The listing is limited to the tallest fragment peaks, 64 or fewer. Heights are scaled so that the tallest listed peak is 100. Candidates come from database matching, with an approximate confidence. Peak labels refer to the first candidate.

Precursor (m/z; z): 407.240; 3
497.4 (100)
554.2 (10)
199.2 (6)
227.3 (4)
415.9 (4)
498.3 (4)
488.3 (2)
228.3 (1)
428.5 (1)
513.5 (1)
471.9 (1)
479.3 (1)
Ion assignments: 415.9 y7++, 497.4 y8++, 554.2 y9++, 227.3 b2, 199.2 a2
Sequence: LLYERPTLSK [medium]
Observed mass: 1218.698 Da

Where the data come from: The sample under study is from Homo sapiens. Sample details: material: blood plasma, immunodepleted of 14 abundant proteins. Protease used: trypsin. These are CID spectra acquired on LTQ Orbitrap Elite. Low-resolution MS/MS; allow 0.5 m/z on fragment masses.